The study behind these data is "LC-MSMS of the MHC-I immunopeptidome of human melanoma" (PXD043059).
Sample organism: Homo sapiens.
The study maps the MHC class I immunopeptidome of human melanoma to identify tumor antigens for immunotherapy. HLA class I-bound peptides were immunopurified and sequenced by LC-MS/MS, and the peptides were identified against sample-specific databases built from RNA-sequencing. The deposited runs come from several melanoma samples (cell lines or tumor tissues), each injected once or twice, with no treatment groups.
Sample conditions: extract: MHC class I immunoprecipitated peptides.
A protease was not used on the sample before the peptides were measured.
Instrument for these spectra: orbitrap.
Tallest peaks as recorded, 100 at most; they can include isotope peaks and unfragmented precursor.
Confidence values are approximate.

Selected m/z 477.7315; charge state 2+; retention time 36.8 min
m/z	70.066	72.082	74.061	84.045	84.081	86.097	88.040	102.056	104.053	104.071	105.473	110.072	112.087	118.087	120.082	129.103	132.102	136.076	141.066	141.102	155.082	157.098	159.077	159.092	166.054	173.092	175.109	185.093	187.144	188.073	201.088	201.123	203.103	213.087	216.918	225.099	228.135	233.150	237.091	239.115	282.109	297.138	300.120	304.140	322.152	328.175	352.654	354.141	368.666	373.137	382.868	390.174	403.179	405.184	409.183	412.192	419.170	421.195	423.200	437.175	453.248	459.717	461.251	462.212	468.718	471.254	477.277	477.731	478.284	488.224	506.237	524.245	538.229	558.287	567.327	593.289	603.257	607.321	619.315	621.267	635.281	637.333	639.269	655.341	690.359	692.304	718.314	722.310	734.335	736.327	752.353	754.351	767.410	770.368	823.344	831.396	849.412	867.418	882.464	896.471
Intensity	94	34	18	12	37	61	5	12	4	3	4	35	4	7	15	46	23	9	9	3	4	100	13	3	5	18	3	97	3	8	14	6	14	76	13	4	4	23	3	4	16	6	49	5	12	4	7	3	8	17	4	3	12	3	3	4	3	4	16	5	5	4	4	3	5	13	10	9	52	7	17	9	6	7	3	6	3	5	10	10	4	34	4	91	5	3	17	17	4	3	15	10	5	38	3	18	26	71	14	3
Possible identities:
1. SPDPSHTTL (99%)
Mods: none
Backbone bonds with an ion: 8 of 8
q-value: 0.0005
Protein match: Coagulation factor V (F5, P12259)
Residues: 1358-1366
Species: Homo sapiens
Precursor neutral mass: 953.448 Da
Residues the ladder does not order: none
Peak labels: 157.098 = a2 | 185.093 = b2 | 70.066 = immonium P | 655.341 = y6 | 213.087 = int PD | 867.418 = y8 | 86.097 = immonium L/I | 300.120 = b3 | 770.368 = y7 | 110.072 = immonium H | 637.333 = y6-H2O | 849.412 = y8-H2O | 233.150 = y2 | 132.102 = y1 | 74.061 = immonium T | 722.310 = b7 | 282.109 = b3-H2O | 423.200 = int PSHT | 752.353 = y7-H2O | 203.103 = int TT | 471.254 = y4 | 403.179 = b8-H2O++ | 322.152 = int PSH | 621.267 = b6 | 477.731 = p++ | 524.245 = int PSHTT | 558.287 = y5 | 352.654 = b7-H2O++ | 88.040 = immonium D | 468.718 = p-H2O++ | 453.248 = y4-H2O | 437.175 = int DPSH | 304.140 = int PSH-H2O | 239.115 = int HT | 328.175 = y6++ | 225.099 = int SH | 635.281 = int PDPSHT | 175.109 = int TT-CO | 603.257 = b6-H2O | 823.344 = b8